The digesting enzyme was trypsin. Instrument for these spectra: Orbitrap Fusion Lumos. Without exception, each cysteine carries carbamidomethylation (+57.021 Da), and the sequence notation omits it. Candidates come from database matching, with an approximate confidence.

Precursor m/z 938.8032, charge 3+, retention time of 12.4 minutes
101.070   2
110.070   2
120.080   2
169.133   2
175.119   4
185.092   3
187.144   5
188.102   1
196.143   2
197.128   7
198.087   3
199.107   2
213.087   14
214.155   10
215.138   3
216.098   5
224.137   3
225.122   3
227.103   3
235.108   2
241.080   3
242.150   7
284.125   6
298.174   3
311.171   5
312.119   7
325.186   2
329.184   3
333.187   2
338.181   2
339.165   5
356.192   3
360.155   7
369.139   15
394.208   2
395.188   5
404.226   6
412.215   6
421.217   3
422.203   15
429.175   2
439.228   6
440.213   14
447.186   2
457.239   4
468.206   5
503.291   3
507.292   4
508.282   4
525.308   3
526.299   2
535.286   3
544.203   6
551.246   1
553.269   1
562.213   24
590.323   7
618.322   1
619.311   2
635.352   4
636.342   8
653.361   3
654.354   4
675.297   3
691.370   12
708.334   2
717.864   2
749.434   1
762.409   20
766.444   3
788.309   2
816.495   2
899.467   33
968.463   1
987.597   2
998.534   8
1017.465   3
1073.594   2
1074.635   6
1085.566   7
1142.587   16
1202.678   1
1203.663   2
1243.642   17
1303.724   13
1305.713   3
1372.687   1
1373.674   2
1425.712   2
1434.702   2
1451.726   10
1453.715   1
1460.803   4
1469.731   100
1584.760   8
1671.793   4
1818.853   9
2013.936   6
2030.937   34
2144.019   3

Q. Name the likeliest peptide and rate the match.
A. QLNTITLPDFSDPETGSVHATSVAASR 99%

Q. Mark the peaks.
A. 101.070 (a1); 110.070 (immonium H); 120.080 (immonium F); 175.119 (y1); 185.092 (internal-PD-CO); 187.144 (internal-TI-CO); 188.102 (internal-NT-CO); 197.128 (internal-TI-H2O); 198.087 (internal-NT-H2O); 199.107 (internal-PE-CO); 213.087 (internal-PD); 214.155 (a2); 215.138 (internal-TI); 216.098 (internal-NT); 224.137 (b2-H2O); 225.122 (b2-NH3); 227.103 (internal-PE); 235.108 (internal-FS); 242.150 (b2); 333.187 (y3); 338.181 (b3-H2O); 339.165 (b3-NH3); 356.192 (b3); 360.155 (internal-PDF); 404.226 (y4); 439.228 (b4-H2O); 440.213 (b4-NH3); 447.186 (internal-PDFS); 457.239 (b4); 503.291 (y5); 562.213 (internal-PDFSD); 590.323 (y6); 653.361 (b6-H2O); 691.370 (y7); 762.409 (y8); 766.444 (b7-H2O); 899.467 (y9); 998.534 (y10); 1085.566 (y11); 1142.587 (y12); 1243.642 (y13); 1372.687 (y14); 1451.726 (y15-H2O); 1469.731 (y15); 1584.760 (y16); 1671.793 (y17); 1818.853 (y18); 2030.937 (y20); 2144.019 (y21)

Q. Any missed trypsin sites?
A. No missed sites.

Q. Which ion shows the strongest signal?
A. The signal at m/z 1469.731 is annotated y15: the last 15 residues (PETGSVHATSVAASR), charge 1+.